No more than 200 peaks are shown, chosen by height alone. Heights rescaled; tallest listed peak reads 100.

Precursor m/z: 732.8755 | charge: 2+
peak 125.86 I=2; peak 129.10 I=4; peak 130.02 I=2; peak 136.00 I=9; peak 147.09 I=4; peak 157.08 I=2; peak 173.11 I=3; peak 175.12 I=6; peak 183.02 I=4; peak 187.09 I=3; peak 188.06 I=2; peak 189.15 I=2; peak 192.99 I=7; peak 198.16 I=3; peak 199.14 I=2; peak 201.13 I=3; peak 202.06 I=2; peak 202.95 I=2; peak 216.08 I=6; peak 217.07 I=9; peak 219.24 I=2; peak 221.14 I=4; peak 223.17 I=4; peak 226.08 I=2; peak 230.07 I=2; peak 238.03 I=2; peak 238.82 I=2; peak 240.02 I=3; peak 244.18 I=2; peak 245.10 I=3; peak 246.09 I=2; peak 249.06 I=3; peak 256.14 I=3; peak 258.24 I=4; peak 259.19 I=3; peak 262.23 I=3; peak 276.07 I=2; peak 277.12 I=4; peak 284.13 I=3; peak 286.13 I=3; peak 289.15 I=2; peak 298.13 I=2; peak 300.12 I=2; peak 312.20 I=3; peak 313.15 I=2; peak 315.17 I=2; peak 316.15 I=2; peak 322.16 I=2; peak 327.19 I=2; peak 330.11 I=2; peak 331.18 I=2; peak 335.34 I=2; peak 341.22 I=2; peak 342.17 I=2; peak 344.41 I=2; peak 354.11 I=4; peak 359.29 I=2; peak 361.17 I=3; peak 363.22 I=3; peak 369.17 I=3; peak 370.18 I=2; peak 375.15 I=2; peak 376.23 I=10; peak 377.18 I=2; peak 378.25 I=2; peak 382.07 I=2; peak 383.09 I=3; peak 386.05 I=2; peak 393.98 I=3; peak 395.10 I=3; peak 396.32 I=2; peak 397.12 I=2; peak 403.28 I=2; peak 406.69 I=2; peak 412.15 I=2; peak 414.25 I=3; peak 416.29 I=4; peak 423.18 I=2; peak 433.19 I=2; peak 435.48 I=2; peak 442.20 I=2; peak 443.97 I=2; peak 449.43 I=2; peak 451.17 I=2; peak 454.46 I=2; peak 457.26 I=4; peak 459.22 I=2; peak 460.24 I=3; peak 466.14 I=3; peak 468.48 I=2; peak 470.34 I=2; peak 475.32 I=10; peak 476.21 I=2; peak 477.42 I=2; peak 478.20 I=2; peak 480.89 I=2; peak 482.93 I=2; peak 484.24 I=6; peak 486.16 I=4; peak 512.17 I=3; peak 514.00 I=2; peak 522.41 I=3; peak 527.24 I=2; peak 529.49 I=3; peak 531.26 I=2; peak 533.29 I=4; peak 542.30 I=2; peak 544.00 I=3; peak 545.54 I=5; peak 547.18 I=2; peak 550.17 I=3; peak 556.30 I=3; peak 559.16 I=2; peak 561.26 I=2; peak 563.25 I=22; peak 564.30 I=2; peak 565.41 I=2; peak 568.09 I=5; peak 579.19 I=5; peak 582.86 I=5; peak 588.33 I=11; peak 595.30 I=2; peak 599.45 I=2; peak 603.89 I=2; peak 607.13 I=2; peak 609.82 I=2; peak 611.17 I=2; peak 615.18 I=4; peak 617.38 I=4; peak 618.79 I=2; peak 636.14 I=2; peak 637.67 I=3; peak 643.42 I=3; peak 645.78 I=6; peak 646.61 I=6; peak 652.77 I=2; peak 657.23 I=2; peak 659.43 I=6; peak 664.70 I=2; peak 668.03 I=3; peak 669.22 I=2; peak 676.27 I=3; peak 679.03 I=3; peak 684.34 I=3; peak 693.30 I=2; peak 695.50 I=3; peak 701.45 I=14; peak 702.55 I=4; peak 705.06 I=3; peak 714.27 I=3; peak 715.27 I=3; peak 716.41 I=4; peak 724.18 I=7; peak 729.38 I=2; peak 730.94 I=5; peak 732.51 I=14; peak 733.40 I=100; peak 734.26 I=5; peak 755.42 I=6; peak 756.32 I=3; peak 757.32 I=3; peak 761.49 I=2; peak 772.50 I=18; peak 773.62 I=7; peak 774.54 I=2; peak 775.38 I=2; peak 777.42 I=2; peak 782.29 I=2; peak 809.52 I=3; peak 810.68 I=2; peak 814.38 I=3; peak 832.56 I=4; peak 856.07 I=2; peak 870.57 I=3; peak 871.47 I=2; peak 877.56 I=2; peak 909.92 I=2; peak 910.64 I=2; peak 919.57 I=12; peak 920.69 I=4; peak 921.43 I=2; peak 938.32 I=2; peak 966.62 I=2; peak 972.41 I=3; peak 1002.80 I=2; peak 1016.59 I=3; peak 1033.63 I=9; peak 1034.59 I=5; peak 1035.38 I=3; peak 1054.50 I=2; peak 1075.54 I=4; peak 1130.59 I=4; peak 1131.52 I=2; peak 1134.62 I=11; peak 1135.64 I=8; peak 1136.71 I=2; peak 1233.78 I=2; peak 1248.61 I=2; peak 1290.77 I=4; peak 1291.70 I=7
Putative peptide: SENTNFALLVSNR
Certainty: 0.99
Alternatives: none found
Modified residues: none | Elemental formula: C62H101N19O22 | Bonds covered: 11 of 12 | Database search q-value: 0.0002 | Source protein: FAD dependent oxidoreductase (Ccel_1403, B8I1F9) | Location: 301-313 | Taxon: Ruminiclostridium cellulolyticum | Measured neutral mass: 1463.736 Da | Order not shown by the fragments: S1-E2
Labelled peaks: 175.12 = y1; 289.15 = y2; 376.23 = y3; 475.32 = y4; 588.33 = y5; 701.45 = y6; 772.50 = y7; 919.57 = y8; 1033.63 = y9; 1134.62 = y10; 1248.61 = y11; 217.07 = b2; 331.18 = b3; 693.30 = b6; 359.29 = y3-NH3; 457.26 = y4-H2O; 676.27 = b6-NH3; 189.15 = a2; 377.18 = y3 M+1; 476.21 = y4 M+1; 702.55 = y6 M+1; 773.62 = y7 M+1; 920.69 = y8 M+1; 1034.59 = y9 M+1; 1135.64 = y10 M+1

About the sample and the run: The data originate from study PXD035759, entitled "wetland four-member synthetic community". Recorded for this sample: organism: Ruminiclostridium cellulolyticum + Desulfovibrio vulgaris + Methanospirillum hungatei + Methanosaeta concilii; strain: H10 + Hildenborough + JF-1 + GP6; material: cells (quad-culture cell pellet); medium: modified VM medium with 10 g/L cellulose. Proteins were digested with trypsin. Acquisition: HCD on LTQ Orbitrap Elite. Expect fragment mass errors of up to 0.5 m/z.